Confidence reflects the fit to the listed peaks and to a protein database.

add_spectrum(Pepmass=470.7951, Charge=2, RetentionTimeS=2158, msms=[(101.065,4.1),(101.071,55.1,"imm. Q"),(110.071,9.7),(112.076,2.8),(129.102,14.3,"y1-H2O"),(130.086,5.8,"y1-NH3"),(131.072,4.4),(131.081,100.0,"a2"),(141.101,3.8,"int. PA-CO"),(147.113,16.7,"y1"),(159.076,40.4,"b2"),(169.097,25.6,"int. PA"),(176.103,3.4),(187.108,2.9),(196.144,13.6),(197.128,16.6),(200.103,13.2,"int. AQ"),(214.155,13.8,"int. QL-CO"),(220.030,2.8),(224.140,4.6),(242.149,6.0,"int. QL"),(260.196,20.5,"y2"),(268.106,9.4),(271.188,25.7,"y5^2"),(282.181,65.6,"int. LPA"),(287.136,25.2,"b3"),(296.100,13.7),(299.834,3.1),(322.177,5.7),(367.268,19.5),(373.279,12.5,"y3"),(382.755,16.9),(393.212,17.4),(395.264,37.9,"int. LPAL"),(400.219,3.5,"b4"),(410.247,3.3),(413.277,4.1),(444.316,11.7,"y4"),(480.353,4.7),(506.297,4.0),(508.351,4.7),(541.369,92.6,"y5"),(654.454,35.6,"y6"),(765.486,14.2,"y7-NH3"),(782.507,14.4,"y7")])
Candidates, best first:
* SAQLPALLK 99%
PTMs: none
Molecular formula: C43H77N11O12
Monoisotopic mass: 939.5753 Da
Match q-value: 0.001
Protein match: Glutaredoxin Grx1, putative (AFUA_1G06100, Q4WJG1)
Position in protein: 89-97
Measured neutral mass: 939.576 Da

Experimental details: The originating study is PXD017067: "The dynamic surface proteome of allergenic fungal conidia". Cleaved with trypsin. Run on Q Exactive.